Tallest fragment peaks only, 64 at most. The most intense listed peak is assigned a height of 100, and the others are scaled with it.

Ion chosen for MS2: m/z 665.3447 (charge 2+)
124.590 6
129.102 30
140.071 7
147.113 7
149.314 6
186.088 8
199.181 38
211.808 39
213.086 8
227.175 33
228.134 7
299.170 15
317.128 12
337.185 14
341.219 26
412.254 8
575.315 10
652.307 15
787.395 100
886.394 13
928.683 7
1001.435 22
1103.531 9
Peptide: ILNAMPDSQNVK
Estimated confidence: very strong, 99%
Intensity explained: 69%; Bonds covered: 6 of 11; Species: Bacillus subtilis; Precursor neutral mass: 1328.675 Da; Stretches of unproven order: P6-D7, S8-V11
Fragment matches:
m/z 129.102: y1-H2O
m/z 147.113: y1
m/z 186.088: int NA
m/z 199.181: a2
m/z 213.086: int PD
m/z 227.175: b2
m/z 228.134: int LN
m/z 299.170: int LNA
m/z 317.128: int NAM
m/z 341.219: b3
m/z 412.254: b4
m/z 575.315: y5
m/z 787.395: y7

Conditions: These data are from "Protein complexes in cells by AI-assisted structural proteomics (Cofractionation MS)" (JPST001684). Material from Bacillus subtilis subsp. subtilis str. 168 was analysed. Conditions of this sample: strain: 168. Proteins were subjected to digestion with trypsin. What were the spectra measured on? Q Exactive.